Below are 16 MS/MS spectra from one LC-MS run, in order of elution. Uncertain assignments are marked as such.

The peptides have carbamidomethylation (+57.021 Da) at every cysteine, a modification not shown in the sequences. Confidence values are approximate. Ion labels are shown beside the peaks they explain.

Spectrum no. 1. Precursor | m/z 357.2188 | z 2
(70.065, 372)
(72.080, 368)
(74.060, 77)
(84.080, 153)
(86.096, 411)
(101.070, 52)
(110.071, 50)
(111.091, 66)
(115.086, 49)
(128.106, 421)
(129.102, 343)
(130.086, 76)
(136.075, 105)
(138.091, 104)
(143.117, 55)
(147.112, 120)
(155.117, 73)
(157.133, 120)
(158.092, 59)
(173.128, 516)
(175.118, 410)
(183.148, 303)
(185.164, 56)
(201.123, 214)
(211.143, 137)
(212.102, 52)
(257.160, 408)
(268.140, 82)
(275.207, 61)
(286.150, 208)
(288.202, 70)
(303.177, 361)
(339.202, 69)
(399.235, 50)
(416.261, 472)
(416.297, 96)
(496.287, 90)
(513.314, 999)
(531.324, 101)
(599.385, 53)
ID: none found

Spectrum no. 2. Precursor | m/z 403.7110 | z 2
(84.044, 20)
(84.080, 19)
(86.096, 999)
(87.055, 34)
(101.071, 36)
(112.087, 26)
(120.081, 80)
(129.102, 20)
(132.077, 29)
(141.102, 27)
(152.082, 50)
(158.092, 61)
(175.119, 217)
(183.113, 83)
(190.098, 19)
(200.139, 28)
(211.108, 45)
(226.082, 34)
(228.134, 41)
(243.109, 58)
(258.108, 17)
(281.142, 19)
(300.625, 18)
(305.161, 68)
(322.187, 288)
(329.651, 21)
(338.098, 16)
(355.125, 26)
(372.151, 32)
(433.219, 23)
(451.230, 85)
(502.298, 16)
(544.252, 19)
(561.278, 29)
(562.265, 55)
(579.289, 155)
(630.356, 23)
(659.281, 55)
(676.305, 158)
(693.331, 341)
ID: no reliable match

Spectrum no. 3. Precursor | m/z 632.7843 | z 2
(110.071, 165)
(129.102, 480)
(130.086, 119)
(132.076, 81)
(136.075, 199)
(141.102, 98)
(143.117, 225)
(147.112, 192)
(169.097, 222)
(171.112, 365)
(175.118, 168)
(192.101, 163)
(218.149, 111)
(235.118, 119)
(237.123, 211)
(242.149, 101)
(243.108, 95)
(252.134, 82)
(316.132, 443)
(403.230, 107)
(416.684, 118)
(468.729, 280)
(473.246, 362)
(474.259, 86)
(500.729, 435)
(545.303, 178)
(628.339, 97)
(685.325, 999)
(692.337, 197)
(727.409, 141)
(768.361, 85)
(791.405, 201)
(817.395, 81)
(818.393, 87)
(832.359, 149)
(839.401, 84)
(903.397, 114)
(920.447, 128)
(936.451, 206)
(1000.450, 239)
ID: no peptide assigned
A peptide near this m/z would explain some peaks: VAATEVM[Oxidation]AAGQAK (2+, m/z 631.82): 147.112 y1 | 171.112 b2 | 218.149 y2 | 242.149 b3 | 403.230 y4 | 545.303 y6 | 692.337 y7 | 791.405 y8 | 920.447 y9

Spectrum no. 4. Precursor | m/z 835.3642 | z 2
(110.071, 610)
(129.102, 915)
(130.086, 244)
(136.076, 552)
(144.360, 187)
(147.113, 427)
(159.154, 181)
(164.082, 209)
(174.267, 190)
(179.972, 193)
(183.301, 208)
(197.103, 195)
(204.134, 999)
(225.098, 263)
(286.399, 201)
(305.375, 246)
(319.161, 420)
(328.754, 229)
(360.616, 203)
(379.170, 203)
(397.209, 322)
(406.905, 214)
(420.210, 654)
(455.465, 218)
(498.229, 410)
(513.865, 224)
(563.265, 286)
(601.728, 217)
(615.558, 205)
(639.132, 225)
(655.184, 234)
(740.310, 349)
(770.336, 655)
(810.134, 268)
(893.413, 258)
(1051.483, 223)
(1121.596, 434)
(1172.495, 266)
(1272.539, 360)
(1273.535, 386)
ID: not identified

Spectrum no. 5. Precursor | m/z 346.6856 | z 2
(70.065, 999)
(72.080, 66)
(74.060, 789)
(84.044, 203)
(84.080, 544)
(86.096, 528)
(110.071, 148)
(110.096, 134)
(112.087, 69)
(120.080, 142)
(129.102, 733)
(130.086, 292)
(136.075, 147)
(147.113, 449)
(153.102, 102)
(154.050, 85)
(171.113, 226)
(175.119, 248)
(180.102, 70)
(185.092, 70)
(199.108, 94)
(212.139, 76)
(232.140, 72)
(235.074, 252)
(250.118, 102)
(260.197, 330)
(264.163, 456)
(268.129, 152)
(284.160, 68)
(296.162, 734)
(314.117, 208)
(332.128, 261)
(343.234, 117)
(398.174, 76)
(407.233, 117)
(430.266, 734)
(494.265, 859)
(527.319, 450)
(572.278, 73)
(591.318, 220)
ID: unassigned

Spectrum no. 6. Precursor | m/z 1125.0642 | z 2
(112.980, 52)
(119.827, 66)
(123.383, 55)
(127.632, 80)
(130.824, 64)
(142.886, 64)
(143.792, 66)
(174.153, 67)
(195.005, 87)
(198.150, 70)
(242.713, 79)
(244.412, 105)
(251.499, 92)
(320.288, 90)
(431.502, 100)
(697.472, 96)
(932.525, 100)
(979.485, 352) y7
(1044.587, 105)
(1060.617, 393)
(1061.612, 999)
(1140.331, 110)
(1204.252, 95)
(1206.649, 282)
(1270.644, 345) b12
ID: EIDAEGVGTLWVKCRWAMK (confidence 55%)

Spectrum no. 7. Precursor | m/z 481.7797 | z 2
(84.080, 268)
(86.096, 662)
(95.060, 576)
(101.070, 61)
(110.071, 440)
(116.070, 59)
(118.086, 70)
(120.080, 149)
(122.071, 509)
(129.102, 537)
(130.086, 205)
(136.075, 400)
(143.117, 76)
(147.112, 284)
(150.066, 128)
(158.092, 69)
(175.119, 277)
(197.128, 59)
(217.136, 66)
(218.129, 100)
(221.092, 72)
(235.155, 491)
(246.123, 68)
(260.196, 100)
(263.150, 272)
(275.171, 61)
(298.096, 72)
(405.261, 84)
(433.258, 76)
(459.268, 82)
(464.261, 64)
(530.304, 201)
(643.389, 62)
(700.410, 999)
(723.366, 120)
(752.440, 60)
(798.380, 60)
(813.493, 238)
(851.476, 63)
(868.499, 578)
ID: none found

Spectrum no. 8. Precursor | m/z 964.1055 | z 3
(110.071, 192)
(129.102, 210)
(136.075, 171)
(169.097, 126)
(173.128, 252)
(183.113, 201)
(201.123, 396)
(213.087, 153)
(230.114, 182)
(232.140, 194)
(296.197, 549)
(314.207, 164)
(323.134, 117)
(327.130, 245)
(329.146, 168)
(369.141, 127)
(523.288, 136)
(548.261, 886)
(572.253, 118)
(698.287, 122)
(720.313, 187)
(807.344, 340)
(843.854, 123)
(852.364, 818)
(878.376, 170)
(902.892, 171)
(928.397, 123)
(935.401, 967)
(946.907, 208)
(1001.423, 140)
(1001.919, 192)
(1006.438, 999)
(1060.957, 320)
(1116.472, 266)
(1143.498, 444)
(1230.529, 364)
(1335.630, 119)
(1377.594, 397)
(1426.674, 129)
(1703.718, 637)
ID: no reliable match

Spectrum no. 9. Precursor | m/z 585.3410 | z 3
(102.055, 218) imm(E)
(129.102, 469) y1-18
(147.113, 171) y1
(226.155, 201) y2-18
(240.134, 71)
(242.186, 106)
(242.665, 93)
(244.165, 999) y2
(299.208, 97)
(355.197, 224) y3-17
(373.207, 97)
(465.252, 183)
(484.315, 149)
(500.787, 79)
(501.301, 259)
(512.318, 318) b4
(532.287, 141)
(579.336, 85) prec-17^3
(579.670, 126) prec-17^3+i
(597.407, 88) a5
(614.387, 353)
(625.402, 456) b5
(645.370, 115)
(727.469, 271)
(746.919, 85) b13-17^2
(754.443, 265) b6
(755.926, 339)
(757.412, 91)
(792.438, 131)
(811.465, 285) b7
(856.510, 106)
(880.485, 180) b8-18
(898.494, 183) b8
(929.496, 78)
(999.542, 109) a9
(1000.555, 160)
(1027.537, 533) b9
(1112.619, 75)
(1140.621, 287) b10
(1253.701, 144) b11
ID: IRELLEGSELIKQPK via the M+1 peak (confidence 90%)
Further peaks fit a co-eluting peptide: KIHFLPPYR (2+, m/z 585.84): 242.186 b2 | 532.287 y4 | 645.370 y5 | 792.438 y6 | 929.496 y7

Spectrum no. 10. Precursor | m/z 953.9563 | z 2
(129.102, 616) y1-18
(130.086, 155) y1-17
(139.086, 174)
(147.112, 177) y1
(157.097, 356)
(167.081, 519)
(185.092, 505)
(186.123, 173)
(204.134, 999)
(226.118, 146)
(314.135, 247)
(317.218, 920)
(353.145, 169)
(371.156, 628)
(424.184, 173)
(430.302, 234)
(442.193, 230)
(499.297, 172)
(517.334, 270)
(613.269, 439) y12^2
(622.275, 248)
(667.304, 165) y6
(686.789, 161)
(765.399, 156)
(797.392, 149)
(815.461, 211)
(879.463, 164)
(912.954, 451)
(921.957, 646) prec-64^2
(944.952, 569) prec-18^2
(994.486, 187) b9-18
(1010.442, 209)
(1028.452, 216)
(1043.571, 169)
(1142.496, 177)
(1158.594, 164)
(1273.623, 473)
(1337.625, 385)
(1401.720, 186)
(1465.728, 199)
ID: KIM[Oxidation]RHDASGLDAYGDNK (confidence 45%)

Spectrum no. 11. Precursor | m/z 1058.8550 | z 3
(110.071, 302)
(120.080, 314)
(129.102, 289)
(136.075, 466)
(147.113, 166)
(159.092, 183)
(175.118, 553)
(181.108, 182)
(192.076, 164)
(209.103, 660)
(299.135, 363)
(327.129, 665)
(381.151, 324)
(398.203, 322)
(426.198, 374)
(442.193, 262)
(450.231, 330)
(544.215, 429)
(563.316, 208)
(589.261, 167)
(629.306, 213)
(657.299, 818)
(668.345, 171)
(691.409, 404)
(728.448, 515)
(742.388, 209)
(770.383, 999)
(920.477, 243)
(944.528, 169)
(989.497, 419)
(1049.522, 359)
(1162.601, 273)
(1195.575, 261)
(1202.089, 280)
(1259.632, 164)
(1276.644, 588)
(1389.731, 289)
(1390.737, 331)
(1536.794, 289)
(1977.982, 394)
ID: not identified

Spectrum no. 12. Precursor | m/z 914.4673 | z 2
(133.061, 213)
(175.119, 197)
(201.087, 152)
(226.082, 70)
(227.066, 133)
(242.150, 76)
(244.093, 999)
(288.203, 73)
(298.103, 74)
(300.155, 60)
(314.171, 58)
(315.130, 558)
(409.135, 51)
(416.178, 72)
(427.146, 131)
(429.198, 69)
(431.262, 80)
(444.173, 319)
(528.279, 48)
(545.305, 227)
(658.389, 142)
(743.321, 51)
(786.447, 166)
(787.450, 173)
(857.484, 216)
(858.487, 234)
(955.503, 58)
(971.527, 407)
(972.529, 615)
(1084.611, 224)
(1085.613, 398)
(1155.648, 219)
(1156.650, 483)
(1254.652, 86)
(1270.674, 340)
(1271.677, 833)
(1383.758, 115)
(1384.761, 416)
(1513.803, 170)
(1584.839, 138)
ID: none found

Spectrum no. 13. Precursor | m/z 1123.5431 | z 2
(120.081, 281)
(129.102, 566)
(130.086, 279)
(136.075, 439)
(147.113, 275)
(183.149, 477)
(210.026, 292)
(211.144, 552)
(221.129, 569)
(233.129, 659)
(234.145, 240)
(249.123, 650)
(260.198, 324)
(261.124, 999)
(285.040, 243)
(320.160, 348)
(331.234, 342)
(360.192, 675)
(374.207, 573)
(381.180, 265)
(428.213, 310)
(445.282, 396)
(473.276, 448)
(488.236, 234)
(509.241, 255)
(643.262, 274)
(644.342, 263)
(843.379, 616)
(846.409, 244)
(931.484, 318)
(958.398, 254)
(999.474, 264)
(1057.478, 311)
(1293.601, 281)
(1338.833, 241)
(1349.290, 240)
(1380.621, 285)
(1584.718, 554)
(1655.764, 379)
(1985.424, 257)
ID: not identified

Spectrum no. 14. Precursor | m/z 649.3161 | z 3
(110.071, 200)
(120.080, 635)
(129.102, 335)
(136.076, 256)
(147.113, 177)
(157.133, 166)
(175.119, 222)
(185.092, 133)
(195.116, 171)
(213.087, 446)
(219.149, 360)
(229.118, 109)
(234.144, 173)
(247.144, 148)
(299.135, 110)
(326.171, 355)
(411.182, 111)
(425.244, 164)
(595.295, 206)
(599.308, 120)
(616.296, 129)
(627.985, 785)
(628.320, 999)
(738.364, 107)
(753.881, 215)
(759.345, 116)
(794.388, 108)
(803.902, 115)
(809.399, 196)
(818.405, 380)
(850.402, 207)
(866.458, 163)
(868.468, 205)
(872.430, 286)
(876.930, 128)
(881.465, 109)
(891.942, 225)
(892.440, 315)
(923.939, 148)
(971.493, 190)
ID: unidentified

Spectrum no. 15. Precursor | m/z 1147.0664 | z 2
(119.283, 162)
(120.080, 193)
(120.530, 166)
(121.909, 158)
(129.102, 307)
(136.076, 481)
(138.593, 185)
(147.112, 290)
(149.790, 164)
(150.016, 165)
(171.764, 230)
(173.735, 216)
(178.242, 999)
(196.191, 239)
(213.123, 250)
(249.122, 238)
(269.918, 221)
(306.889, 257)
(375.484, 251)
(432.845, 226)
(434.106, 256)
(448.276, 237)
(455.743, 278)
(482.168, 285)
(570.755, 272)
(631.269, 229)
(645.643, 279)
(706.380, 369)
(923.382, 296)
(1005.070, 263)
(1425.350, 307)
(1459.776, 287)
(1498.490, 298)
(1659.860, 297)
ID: unidentified

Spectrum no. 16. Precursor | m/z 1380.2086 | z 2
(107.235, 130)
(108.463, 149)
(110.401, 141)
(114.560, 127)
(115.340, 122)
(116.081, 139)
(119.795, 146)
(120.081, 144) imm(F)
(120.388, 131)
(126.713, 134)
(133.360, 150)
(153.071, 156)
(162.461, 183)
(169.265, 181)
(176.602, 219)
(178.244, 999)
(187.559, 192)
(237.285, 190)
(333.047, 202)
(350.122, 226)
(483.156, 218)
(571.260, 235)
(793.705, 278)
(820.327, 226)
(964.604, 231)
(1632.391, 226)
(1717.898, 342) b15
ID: KTDMKPLDLCLVVGM[Oxidation]FLTGFDSKK (confidence 30%); else KTDM[Oxidation]KPLDLCLVVGMFLTGFDSKK (confidence 20%)
Positional isomers that this scan does not fully resolve.

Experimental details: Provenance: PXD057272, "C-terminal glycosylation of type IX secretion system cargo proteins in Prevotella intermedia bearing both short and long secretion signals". Organism of origin: Prevotella intermedia ATCC 25611 = DSM 20706. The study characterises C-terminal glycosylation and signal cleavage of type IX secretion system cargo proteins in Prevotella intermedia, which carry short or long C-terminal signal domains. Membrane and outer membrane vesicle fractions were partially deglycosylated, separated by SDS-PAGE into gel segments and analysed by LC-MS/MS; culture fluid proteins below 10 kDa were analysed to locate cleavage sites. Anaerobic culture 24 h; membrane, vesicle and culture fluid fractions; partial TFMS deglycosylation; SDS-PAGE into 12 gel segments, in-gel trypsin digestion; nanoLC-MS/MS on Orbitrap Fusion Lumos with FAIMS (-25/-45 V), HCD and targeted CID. Experimental condition: strain: ATCC 25611; medium: brain-heart infusion and tryptic soy broth with hemin, vitamin K and cysteine; time: 24 h growth. The peptides come from proteins digested with trypsin. The mass spectrometer was Orbitrap Fusion Lumos.